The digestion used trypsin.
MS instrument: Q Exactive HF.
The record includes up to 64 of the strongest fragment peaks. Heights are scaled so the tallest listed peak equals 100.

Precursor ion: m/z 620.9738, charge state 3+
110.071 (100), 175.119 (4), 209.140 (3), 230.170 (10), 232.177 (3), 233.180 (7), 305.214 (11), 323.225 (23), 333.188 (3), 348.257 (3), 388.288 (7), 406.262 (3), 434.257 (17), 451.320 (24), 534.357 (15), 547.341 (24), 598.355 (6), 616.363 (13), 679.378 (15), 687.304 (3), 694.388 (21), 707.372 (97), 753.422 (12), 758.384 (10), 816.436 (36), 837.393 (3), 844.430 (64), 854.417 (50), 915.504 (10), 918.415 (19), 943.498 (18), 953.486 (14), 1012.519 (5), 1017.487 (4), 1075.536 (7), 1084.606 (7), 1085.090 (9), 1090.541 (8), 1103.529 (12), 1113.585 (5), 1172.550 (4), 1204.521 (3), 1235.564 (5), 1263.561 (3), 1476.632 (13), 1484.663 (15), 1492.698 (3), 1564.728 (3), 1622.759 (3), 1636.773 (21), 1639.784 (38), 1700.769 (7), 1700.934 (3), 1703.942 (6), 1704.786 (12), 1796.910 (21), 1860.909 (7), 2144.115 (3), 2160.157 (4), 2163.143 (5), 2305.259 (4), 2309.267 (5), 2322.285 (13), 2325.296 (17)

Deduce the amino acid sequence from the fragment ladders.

A neutral mass of 1859.900 Da follows from the precursor at m/z 620.9738 with charge 3+.

y ions in order from the C-terminus, measured from water plus a proton (19.018):
y1 451.320: +432.302 = K(+304.21)
y2 598.355: +147.035 = M(+15.99)
y3 758.384: +160.029 = C(+57.02)
y4 918.415: +160.031 = C(+57.02)
y5 1017.487: +99.072 = V
From the last y ion to the whole peptide (MH+): 843.42 = a gap that this step does not resolve

Reading from the N-terminal end, the b series starts at a proton (1.007):
b1 434.257: +433.250 = E with the terminal +304.21
b2 547.341: +113.084 = L/I
b3 707.372: +160.031 = C(+57.02)
b4 844.430: +137.058 = H
b5 943.498: +99.068 = V
b6 1103.529: +160.031 = C(+57.02)
b7 1263.561: +160.032 = C(+57.02)
Step from the last b ion to MH+ less water: 579.34 = a gap (could be K(+304.21) + M(+15.99), in either order)

The matching sequence is [TMTpro]-ELC[Carbamidomethyl]HVC[Carbamidomethyl]C[Carbamidomethyl]M[Oxidation]K[TMTpro], which has a calculated mass of 1859.901 Da. The steps do not tell L from I, so the letters chosen there are not shown by the ladders.

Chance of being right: 99%
Annotation: immonium H at 110.071 | whole tag at 305.214 | a1+ at 406.262 | b1+ at 434.257 | y1+ at 451.320 | y2-CH4SO+ at 534.357 | b2+ at 547.341 | y2+ at 598.355 | a3+ at 679.378 | y3-CH4SO+ at 694.388 | b3+ at 707.372 | y3+ at 758.384 | a4+ at 816.436 | b4+ at 844.430 | y4-CH4SO+ at 854.417 | a5+ at 915.504 | y4+ at 918.415 | b5+ at 943.498 | y5-CH4SO+ at 953.486 | y5+ at 1017.487 | a6+ at 1075.536 | y6-CH4SO+ at 1090.541 | b6+ at 1103.529 | a7+ at 1235.564 | b7+ at 1263.561 | parent+ at 1860.909